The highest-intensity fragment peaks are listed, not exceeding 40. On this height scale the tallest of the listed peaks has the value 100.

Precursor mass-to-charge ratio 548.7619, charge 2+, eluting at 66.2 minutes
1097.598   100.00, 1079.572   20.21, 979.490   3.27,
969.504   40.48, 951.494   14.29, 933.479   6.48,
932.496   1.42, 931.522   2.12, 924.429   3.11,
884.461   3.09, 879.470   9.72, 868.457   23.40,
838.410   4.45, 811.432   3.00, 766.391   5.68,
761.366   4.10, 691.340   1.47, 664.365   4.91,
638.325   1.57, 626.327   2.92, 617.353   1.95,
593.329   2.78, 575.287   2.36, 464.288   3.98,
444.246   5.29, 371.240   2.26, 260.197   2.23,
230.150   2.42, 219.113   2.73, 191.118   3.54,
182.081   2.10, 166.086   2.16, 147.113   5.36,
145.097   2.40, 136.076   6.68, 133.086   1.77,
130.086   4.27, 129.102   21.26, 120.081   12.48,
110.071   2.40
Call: TAYWMPAEK
Posterior probability: 90%
Precursor error: +3.0 ppm
Bonds covered: 5 of 8
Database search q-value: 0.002
Taxon: Homo sapiens
Residues the ladder does not order: T1-A2, P6-E8
Assignments: {"129.102": "y1-H2O", "130.086": "y1-NH3", "136.076": "immonium Y", "145.097": "a2", "147.113": "y1", "444.246": "y4", "575.287": "y5", "761.366": "y6", "924.429": "y7"}

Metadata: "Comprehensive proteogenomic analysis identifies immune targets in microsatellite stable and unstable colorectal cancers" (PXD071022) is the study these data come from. Organism(s): Homo sapiens. Sample details: material: primary tumor tissue (colon); clinical group: colorectal adenocarcinoma; extract: HLA class I peptides (W6/32 immunoprecipitation). Protease treatment was omitted before the peptides were measured. MS used: Orbitrap Ascend.